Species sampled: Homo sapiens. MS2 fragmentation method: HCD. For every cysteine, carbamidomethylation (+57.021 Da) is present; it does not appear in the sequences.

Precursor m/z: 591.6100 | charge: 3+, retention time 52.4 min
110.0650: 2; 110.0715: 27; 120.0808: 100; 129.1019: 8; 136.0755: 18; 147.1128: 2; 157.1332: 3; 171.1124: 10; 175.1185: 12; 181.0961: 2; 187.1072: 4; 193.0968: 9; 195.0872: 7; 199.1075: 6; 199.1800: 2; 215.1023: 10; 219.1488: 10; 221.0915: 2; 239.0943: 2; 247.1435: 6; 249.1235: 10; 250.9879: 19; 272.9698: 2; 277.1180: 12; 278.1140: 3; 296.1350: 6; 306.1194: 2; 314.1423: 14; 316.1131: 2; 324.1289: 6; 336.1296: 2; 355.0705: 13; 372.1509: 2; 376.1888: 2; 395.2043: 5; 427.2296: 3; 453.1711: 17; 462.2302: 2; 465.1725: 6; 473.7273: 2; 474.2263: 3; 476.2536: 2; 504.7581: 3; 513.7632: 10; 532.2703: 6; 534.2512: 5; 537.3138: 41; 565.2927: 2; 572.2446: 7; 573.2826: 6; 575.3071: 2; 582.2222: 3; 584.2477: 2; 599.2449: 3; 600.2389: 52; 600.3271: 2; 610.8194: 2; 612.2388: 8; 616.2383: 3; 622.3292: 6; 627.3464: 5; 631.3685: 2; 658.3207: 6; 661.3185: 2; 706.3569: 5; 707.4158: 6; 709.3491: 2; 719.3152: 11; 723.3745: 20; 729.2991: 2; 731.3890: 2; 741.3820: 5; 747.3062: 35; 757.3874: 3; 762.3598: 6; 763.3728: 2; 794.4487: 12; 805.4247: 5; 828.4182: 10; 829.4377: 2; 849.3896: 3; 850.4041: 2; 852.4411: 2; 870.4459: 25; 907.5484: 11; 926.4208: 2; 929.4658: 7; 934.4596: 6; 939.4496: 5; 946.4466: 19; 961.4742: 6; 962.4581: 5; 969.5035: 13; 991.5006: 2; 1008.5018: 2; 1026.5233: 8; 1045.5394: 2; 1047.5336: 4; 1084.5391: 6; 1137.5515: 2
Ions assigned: y3+ 314.1423 | y4+ 427.2296 | y6+ 627.3464 | y7+ 741.3820 | y8+ 828.4182 | y9+ 929.4658 | y10+ 1026.5233 | y10++ 513.7632 | b2+ 195.0872 | b3+ 324.1289 | b4+ 453.1711 | b5+ 600.2389 | b6+ 747.3062 | y7-H2O+ 723.3745 | y10-H2O+ 1008.5018 | y10-H2O++ 504.7581 | b3-H2O+ 306.1194 | b6-H2O+ 729.2991 | a3+ 296.1350 | a5+ 572.2446 | a6+ 719.3152 | internal PT-CO 171.1124 | internal PT-H2O 181.0961 | internal PT 199.1075 | internal EF-CO 249.1235 | internal EF 277.1180 | internal GEE 316.1131 | imm H 110.0715 | imm F 120.0808
Top candidate: HGEEFFPTSNSLLHGT (prob. 99%)
Molecular formula: C79H113N21O26
Monoisotopic mass: 1771.8166 Da
Precursor mass error: -4.7 ppm
Explained intensity: 49%
Bond coverage: 11 of 15
From protein: Pre-mRNA-splicing factor SYF2 (SYF2, O95926)
Protein positions: 156-171
Taxon: Homo sapiens
Observed mass: 1771.808 Da
Order not fixed by the main ion series: H1-G2, S11-L12, H14-T16